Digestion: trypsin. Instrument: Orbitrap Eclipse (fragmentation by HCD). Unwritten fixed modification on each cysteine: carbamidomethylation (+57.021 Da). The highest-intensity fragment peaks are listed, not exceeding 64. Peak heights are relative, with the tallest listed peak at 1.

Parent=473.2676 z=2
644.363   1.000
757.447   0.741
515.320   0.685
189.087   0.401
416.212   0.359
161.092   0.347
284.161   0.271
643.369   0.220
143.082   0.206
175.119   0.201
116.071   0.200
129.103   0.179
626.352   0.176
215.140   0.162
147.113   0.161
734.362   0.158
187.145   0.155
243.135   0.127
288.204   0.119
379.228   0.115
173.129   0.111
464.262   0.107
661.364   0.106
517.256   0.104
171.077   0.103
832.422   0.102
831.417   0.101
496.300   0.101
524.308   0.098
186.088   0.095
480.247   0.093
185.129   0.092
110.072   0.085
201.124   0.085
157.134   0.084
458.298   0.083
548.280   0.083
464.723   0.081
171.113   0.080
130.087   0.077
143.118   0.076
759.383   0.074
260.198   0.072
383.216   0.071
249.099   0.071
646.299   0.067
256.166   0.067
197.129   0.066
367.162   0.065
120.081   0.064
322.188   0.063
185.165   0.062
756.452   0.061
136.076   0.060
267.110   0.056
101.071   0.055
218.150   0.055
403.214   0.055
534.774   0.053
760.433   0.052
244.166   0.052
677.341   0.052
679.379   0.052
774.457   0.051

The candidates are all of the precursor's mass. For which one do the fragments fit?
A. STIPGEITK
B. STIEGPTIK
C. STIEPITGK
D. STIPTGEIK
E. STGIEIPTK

The answer is B, STIEGPTIK. Matched b and y fragment ions: 5 for A, 8 for B, 6 for C, 6 for D and 5 for E.

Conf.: 99%
Fragment ions:
129.103	y1-H2O
130.087	y1-NH3
147.113	y1
161.092	a2
171.077	b2-H2O
187.145	internal TI-CO
189.087	b2
197.129	internal TI-H2O
215.140	internal TI
243.135	internal IE
260.198	y2
284.161	b3-H2O
379.228	y7^2
458.298	y4
464.262	precursor-H2O^2
515.320	y5
626.352	y6-H2O
644.363	y6
757.447	y7
Probably co-isolated: ANLENPMR/2 at m/z 472.74, with y1 175.119, b2 186.088, y3 403.214, y4 517.256, y5 646.299, y6 759.383